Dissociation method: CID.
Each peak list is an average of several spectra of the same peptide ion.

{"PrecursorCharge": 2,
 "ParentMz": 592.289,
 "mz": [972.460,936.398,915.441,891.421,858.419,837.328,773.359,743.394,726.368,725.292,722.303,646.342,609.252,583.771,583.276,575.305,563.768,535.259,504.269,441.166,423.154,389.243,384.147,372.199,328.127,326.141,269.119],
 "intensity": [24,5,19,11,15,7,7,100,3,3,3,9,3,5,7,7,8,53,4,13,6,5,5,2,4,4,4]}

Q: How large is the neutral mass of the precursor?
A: Evaluating 2 × (m/z − 1.00728) gives 1182.563 Da.

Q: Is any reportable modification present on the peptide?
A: None to report.

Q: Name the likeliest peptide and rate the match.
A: GGPGGDPAADLTR
Match confidence: very strong, 99%

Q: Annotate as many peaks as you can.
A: 269.119 is b4, 326.141 is b5, 372.199 is y7 2+, 389.243 is y3, 423.154 is b6-H2O, 441.166 is b6, 504.269 is y4, 535.259 is y11 2+, 563.768 is y12 2+, 575.305 is y5, 583.276 is prec-H2O 2+, 583.771 is prec-NH3 2+, 609.252 is b8, 646.342 is y6, 726.368 is y7-NH3, 743.394 is y7, 858.419 is y8, 915.441 is y9, 972.460 is y10

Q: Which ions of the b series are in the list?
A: b4, b5, b6 and b8.

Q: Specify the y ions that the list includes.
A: y3, y4, y5, y6, y7, y8, y9, y10, y11 and y12.